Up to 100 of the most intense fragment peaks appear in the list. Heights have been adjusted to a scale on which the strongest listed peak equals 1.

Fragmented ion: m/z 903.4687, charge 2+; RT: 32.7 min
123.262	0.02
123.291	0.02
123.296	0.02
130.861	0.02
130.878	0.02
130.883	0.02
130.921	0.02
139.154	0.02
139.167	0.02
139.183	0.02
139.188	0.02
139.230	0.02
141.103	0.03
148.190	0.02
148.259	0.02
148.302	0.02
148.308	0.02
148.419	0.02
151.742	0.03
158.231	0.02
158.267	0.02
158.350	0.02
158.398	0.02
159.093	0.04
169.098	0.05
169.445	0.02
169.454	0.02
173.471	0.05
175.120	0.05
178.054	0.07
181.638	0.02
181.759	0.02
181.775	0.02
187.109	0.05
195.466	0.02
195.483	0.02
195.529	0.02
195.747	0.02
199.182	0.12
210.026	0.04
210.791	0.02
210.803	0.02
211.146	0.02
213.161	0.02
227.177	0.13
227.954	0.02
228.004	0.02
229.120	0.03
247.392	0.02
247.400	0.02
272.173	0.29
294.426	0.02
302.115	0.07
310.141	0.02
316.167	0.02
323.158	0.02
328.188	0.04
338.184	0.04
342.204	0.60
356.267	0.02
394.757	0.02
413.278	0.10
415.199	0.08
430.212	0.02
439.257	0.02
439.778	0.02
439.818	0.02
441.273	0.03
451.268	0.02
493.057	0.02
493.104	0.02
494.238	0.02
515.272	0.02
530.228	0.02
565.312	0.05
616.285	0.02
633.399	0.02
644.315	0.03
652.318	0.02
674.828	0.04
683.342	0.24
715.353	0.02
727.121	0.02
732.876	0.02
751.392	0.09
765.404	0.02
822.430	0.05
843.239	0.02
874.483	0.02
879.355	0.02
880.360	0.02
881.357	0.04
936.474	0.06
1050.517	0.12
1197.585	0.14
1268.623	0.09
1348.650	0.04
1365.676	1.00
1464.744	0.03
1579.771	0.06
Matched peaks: y1+ +R = 175.12 | y2+ +Y = 338.18 | y3+ +I = 451.27 | y4+ +N = 565.31 | y5+ +W = 751.39 | y6+ +A = 822.43 | y7+ +N = 936.47 | y8+ +N = 1050.52 | y9+ +F = 1197.59 | y10+ +A = 1268.62 | y11+ +P = 1365.68 | y11++ = 683.34 | y12+ +V = 1464.74 | y12++ = 732.88 | y13+ +D = 1579.77 | b2+ +IL = 227.18 | b3+ +D = 342.20 | b4+ +V = 441.27 | y11-NH3+ = 1348.65 | y11-NH3++ = 674.83 | a2+ = 199.18 | a4+ = 413.28 | PA-CO internal = 141.10 | PA internal = 169.10 | LD internal = 229.12 | PAF internal = 316.17 | LDV internal = 328.19 | PAFN internal = 430.21 | imm(W) = 159.09
What it could be:
1. ILDVPAFNNAWNIYR [0.99]
PTMs: none | Formula: C85H124N22O22 | Calculated monoisotopic mass: 1804.9261 Da | Error: -1.8 ppm | Matched intensity: 65% | Cleavages seen: 13 of 14 | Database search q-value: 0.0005 | Residues the ladder does not order: none

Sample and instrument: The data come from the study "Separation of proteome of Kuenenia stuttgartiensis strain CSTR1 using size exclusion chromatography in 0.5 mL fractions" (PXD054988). Sample species: Candidatus Kuenenia stuttgartensis. Sample conditions: run type: fraction series; strain: CSTR1; material: cell extract; extract: size exclusion fraction F17 (0.5 mL); fraction: F17. Cleavage enzyme: trypsin. Fragmentation: HCD; instrument: Orbitrap Fusion.